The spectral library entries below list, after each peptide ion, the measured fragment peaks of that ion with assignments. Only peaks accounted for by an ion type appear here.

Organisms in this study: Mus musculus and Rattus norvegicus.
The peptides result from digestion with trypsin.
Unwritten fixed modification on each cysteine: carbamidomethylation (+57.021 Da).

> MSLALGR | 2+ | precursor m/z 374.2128
104.053 60 imm(M)
112.087 4 imm(R-NH3)
143.117 7 LG-CO internal
157.133 4 LA-CO internal
158.092 6 y1-NH3
171.112 2 LG internal
173.128 100 SL-CO internal
175.119 28 y1
183.113 4 SL-H2O internal
185.128 5 LA internal
191.084 25 a2
201.069 6 b2-H2O
201.123 15 SL internal
215.113 6 y2-NH3
219.079 13 b2
232.140 8 y2
272.161 7 SLA internal
314.151 9 b3-H2O
328.196 6 y3-NH3
332.164 2 b3
345.223 22 y3
399.234 2 y4-NH3
416.260 54 y4
529.345 52 y5
598.364 6 y6-H2O
616.375 81 y6
Posterior probability: 0.99

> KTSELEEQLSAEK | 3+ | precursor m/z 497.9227
101.071 18 imm(Q)
102.055 88 imm(E)
129.102 45 y1-H2O
130.086 15 y1-NH3
147.112 30 y1
159.076 7 SA internal
201.122 15 LS internal
230.150 7 b2
243.132 9 EL internal
258.144 23 y2-H2O
276.155 22 y2
288.118 7 SAE internal
347.191 27 y3
416.213 6 y4-H2O
428.212 8 b4-H2O
431.213 7 TSEL internal
434.223 100 y4
446.224 36 b4
531.310 11 a5
541.294 11 b5-H2O
547.306 64 y5
559.308 46 b5
657.355 7 y6-H2O
658.341 27 y6-NH3
670.338 11 b6-H2O
675.365 25 y6
688.348 37 b6
786.389 11 y7-H2O
804.404 24 y7
817.386 13 b7
927.441 6 b8-H2O
933.451 7 y8
945.446 12 b8
Posterior probability: 0.99

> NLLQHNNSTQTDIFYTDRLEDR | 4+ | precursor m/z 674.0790
101.071 13 imm(Q)
110.071 19 imm(H)
120.080 13 imm(F)
136.075 18 imm(Y)
175.118 34 y1
200.139 100 a2
228.134 32 b2
252.107 6 HN internal
290.145 17 y2
341.217 11 b3
344.689 19 y5++
452.720 7 y7++
534.257 9 y8++
607.790 31 y9++
664.333 44 y10++
721.848 29 y11++
742.346 26 y18+++
772.371 63 y12++
805.377 6 b14-NH3++
813.892 6 b14++
822.722 8 y20+++
827.393 9 y13-H2O++
827.886 19 y13-NH3++
836.401 27 y13++
886.924 25 y14++
930.435 12 y15++
987.466 17 y16++
1035.961 8 y17-NH3++
1044.491 17 y17++
1050.471 7 y8-NH3
1113.005 7 y18++
Posterior probability: 0.99

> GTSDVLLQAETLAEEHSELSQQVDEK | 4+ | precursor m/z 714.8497
101.071 65 imm(Q)
102.055 38 imm(E)
110.071 43 imm(H)
129.102 45 y1-H2O
131.081 74 a2
147.112 30 y1
159.076 81 b2
173.128 40 LS-CO internal
185.164 25 VL-CO internal
201.087 33 AE internal
201.123 24 LS internal
213.160 24 VL internal
228.097 27 b3-H2O
242.149 55 LQ internal
258.144 54 y2-H2O
276.154 85 y2
284.124 27 SDV-H2O internal
302.134 64 SDV internal
328.187 18 DVL internal
355.232 18 LLQ internal
361.136 20 b4
391.180 64 y3
415.218 44 SDVL internal
442.193 21 b5-H2O
460.201 37 b5
490.249 42 y4
555.275 42 b6-H2O
573.284 47 b6
601.280 21 y5-NH3
618.306 34 y5
650.311 32 y11++
668.358 20 b7-H2O
686.372 30 b7
779.348 32 y13++
806.368 17 y14-NH3++
814.871 100 y14++
833.394 56 y7
871.408 44 y15++
921.935 82 y16++
946.484 35 y8
977.454 25 y17-H2O++
986.451 31 y17++
1012.968 32 y18-H2O++
1021.973 56 y18++
1075.528 30 y9
1077.493 30 y19-NH3++
1162.561 55 y10
1299.612 30 y11
Posterior probability: 0.99

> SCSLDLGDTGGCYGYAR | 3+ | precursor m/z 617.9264
131.081 9 TG-CO internal
133.043 26 imm(C(cam))
136.075 59 imm(Y)
159.076 8 TG internal
173.055 6 GD internal
173.128 16 SL-CO internal
175.118 30 y1
189.087 7 DT-CO internal
199.070 9 DT-H2O internal
201.123 22 SL internal
216.097 5 TGG internal
217.081 6 DT internal
218.059 6 GC internal
220.074 10 a2
221.091 5 YG internal
229.117 7 LD internal
246.155 19 y2
248.069 40 b2
275.080 8 GGC internal
286.140 8 DLG internal
315.154 6 y5++
316.150 27 SLD internal
317.089 16 b3-H2O
335.101 16 b3
395.171 9 y6++
409.219 16 y3
430.173 10 b4-H2O
448.182 8 b4
466.240 100 y4
476.176 6 CSLD internal
545.199 10 b5-H2O
563.211 29 b5
629.302 89 y5
658.287 7 b6-H2O
676.296 8 b6
789.332 27 y6
846.354 45 y7
848.346 9 b8
903.375 74 y8
1004.423 17 y9
1119.448 5 y10
1158.464 12 y11-H2O
1159.449 7 y11-NH3
Posterior probability: 0.99